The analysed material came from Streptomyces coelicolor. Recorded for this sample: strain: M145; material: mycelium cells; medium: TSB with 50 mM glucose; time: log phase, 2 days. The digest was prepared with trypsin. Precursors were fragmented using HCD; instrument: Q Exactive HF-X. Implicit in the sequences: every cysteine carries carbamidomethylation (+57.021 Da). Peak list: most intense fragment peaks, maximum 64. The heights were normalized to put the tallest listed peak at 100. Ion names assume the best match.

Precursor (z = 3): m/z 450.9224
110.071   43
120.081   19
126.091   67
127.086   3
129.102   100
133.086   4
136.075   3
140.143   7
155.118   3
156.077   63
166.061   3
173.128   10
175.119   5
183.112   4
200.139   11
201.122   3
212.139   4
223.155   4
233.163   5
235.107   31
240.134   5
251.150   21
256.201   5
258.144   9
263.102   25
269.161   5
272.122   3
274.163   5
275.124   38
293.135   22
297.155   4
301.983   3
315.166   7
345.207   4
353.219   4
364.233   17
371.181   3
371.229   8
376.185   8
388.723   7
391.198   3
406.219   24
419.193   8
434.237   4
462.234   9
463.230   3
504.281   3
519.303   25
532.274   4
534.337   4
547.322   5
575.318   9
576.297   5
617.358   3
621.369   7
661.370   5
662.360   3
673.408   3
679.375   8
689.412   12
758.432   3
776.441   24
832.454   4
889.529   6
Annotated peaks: imm H = 110.071, imm F = 120.081, imm K(ac)-NH3 = 126.091, y1 = 156.077, b2-NH3 = 183.112, b2 = 200.139, y2-H2O = 275.124, y2 = 293.135, b3-H2O = 297.155, b3 = 315.166, y5²⁺ = 345.207, int LSK(ac)-H2O = 353.219, int ILH = 364.233, int LSK(ac) = 371.229, int DFL = 376.185, y6²⁺ = 388.723, int KDF = 391.198, y3 = 406.219, a4 = 434.237, b4 = 462.234, int KDFL = 504.281, y4 = 519.303, int K(ac)ILH = 534.337, a5 = 547.322, b5 = 575.318, y5 = 689.412, y6-H2O = 758.432, y6 = 776.441, b7 = 832.454, y7 = 889.529
Call: AKDFLSK(ac)ILHH [very strong]
Formula: C63H99N17O16
Error: -0.1 ppm
Matched intensity: 59%
Bonds covered: 9 of 10
From protein: ABC-type polar-amino-acid transporter (gluA, O50495)
Observed mass: 1349.745 Da
Residues the ladder does not order: A1-K2